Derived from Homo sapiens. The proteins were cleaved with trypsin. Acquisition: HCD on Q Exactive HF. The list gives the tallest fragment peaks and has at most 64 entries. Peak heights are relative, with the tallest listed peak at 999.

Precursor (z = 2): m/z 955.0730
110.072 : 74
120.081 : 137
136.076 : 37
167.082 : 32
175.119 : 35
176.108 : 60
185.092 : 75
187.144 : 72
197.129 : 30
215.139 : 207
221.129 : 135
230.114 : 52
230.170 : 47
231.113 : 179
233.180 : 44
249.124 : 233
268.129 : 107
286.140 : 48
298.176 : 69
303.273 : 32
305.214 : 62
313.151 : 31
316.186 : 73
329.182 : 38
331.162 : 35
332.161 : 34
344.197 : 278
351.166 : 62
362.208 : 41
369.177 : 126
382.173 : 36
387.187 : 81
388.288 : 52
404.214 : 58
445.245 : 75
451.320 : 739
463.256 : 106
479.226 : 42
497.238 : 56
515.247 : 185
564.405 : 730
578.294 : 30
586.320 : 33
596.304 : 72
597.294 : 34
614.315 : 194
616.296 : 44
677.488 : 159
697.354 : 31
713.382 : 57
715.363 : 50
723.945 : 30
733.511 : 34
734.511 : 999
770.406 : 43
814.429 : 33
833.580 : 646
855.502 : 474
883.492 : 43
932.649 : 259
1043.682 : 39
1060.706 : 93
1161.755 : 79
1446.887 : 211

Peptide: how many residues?
Number of residues: 15.

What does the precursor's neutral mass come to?
It is 1908.131 Da, since (m/z − 1.00728) × 2 gives that value.

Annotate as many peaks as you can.
y1+ at 451.320, y2+ at 564.405, y3+ at 677.488, y4+ at 734.511, y5+ at 833.580, y6+ at 932.649, y7+ at 1060.706, y8+ at 1161.755, y11+ at 1446.887, y11++ at 723.945, b2+ at 249.124, b3+ at 362.208, b4+ at 463.256, y7-NH3+ at 1043.682, b2-H2O+ at 231.113, b3-H2O+ at 344.197, b4-H2O+ at 445.245, a2+ at 221.129, internal-PS-H2O at 167.082, internal-PS at 185.092, internal-TI-CO at 187.144, internal-TI-H2O at 197.129, internal-TI at 215.139, internal-TQ at 230.114, internal-TPS-H2O at 268.129, internal-TPS at 286.140, internal-TIT-H2O at 298.176, internal-TTQ-H2O at 313.151, internal-TIT at 316.186, internal-TQV at 329.182, internal-TTQ at 331.162, internal-TPST at 387.187, internal-PSTTQ at 515.247, internal-PSTTQV at 614.315, imm. F at 120.081, cleaved tag at 305.214

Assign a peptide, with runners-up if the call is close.
1) FTITPSTTQVVGILK[TMTpro] [very high]